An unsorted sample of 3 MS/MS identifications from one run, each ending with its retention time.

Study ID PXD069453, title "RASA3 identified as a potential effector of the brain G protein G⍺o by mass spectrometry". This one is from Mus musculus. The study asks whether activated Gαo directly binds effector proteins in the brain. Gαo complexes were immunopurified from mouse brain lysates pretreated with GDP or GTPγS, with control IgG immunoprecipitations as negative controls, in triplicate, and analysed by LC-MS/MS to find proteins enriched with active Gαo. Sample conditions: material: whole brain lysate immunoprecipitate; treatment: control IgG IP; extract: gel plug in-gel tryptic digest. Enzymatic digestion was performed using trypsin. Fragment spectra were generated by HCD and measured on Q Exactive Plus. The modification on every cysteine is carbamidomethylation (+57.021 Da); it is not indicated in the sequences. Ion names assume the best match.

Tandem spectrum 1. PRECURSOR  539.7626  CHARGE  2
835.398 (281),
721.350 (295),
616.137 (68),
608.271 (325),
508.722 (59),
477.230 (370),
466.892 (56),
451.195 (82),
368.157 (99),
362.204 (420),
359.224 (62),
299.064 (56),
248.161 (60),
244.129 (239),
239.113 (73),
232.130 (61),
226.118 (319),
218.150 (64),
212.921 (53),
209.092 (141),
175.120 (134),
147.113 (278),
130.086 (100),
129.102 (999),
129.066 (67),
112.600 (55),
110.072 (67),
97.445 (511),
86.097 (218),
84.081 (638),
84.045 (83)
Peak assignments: y1-H2O at 129.102, Imm-K-NH3 at 84.081, y4 at 362.204, y5 at 477.230, y6 at 608.271, b2-H2O at 226.118, y7 at 721.350, y8 at 835.398, y1 at 147.113, b2 at 244.129, Imm-L/I at 86.097, y1-NH3 at 130.086, internal GA at 129.066, y2 at 218.150
Peptide matches: {"DKNLMN(+0.98)SGAK": 0.98}
RT: 30.3 min

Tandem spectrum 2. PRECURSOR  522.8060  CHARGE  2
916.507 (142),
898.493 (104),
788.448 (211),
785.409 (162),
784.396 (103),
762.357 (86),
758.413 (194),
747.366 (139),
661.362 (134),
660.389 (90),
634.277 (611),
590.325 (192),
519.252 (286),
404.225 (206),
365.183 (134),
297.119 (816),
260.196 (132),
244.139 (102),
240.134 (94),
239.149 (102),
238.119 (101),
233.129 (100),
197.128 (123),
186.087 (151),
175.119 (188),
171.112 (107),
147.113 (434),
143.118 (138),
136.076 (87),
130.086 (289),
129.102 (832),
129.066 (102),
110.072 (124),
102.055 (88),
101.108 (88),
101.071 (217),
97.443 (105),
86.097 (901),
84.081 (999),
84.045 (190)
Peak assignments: Imm-K-NH3 at 84.081, Imm-L/I at 86.097, y1-H2O at 129.102, y1 at 147.113, y1-NH3 at 130.086, Imm-Q at 101.071, y7 at 788.448, Imm-Q-NH3 at 84.045, b7 at 785.409, y8 at 916.507, y2 at 260.196, b8 at 898.493, b2-H2O at 239.149, b2-NH3 at 240.134, y6 at 660.389, a1 at 101.108
Peptide matches: {"KQQQ(+0.98)LSALK": 0.90}
RT: 43.1 min

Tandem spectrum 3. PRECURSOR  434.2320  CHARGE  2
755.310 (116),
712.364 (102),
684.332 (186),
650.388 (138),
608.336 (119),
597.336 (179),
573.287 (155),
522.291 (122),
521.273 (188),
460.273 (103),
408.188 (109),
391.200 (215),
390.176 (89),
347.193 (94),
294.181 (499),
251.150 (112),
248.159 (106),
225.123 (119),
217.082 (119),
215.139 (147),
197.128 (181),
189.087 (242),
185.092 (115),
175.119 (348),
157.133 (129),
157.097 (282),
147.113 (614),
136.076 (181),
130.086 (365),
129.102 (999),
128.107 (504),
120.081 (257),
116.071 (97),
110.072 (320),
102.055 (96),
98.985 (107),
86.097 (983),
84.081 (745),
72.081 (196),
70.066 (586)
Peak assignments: y1-H2O at 129.102, Imm-L/I at 86.097, Imm-K-NH3 at 84.081, y1 at 147.113, a1 at 128.107, y1-NH3 at 130.086, Imm-H at 110.072, b4 at 521.273, y5 at 597.336, b3 at 408.188, y4 at 460.273, y6 at 712.364, Imm-E at 102.055, y3 at 347.193, b3-H2O at 390.176
Peptide matches: {"(+42.01)-LDHLAEK": 0.85}
RT: 46.5 min